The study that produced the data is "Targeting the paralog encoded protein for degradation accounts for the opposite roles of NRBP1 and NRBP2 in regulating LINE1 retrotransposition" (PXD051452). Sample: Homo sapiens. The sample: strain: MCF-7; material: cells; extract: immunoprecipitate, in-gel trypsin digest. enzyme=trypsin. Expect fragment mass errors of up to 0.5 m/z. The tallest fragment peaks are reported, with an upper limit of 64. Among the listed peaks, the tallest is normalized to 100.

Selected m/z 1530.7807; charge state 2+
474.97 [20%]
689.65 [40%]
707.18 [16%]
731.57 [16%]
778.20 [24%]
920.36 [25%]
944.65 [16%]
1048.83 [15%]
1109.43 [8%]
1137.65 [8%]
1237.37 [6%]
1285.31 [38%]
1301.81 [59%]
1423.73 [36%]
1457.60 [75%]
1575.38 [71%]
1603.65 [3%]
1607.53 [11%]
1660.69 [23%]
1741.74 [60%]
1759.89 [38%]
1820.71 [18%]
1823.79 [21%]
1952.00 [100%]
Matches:
#1 [Delta:H(2)C(2)]-M[Oxidation]DAYALAPYAGAGPLVGVPGVGAPTPFSFPK, doubtful
Precursor neutral mass: 3059.547 Da
Peak identities: {"707.18": "b6", "778.20": "b7", "920.36": "y8", "1109.43": "b10", "1237.37": "b12", "1301.81": "y13", "1457.60": "y15", "1603.65": "b16", "1660.69": "b17", "1741.74": "b18-H2O", "1759.89": "b18", "1823.79": "y19", "1952.00": "y21"}